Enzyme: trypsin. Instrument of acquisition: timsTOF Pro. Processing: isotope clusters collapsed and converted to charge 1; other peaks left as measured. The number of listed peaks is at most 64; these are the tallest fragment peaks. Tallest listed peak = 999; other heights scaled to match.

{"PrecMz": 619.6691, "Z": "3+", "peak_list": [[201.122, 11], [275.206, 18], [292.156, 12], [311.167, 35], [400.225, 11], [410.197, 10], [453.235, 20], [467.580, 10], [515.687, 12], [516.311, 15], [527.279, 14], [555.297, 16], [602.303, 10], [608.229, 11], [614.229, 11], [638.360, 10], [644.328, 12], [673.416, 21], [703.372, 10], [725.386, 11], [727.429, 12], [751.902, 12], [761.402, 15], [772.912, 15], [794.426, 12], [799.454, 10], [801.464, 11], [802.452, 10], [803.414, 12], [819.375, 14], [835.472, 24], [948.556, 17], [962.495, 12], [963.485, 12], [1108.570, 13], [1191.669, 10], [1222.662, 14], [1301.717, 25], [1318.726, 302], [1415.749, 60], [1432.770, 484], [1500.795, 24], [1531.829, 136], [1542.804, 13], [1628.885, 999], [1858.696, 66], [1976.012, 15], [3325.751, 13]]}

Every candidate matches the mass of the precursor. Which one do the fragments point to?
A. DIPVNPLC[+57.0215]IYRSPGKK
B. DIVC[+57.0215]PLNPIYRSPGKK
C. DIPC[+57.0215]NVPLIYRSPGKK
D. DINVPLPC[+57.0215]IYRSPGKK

Answer: A

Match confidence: 0.99
Peak annotations: 201.122 [a2], 275.206 [y2], 311.167 [int PVN], 516.311 [y5], 803.414 [int PLC[+57.0215]IYR], 835.472 [y7], 948.556 [y8], 1318.726 [y11], 1415.749 [y12-NH3], 1432.770 [y12], 1531.829 [y13], 1628.885 [y14]